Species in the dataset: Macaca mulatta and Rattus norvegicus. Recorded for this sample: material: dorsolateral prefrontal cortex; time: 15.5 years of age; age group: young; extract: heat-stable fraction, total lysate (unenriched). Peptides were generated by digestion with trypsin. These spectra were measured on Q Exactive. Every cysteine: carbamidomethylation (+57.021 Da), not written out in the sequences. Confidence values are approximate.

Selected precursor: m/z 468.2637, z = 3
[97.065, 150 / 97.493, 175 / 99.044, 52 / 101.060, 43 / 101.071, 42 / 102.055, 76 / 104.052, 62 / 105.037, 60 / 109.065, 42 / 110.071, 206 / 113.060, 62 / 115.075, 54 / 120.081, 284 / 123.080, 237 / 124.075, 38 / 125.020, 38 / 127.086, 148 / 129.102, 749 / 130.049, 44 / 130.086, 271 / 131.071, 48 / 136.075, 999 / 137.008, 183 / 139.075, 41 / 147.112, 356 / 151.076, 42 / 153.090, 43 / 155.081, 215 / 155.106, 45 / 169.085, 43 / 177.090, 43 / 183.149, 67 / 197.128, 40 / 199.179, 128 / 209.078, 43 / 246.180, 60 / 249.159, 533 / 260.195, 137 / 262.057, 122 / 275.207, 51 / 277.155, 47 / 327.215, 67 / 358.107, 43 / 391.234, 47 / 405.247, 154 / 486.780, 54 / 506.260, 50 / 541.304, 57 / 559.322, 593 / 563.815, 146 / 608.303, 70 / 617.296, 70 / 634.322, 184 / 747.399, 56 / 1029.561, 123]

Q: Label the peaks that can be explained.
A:
m/z 147.11: y1 +K
m/z 260.20: y2 +L
m/z 391.23: y3 +M
m/z 506.26: y4 +D
m/z 634.32: y5 +Q
m/z 747.40: y6 +L
m/z 405.25: b3 +KYL
m/z 559.32: b5 +PG
m/z 129.10: y1-H2O
m/z 130.09: y1-NH3
m/z 617.30: y5-NH3
m/z 541.30: b5-H2O
m/z 608.30: int PGPLQD
m/z 101.07: Imm-Q
m/z 104.05: Imm-M
m/z 136.08: Imm-Y

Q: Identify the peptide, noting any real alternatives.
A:
  KYLPGPLQDMLK - 0.99

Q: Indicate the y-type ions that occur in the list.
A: y1, y2, y3, y4, y5 and y6.

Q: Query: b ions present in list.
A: b3 and b5.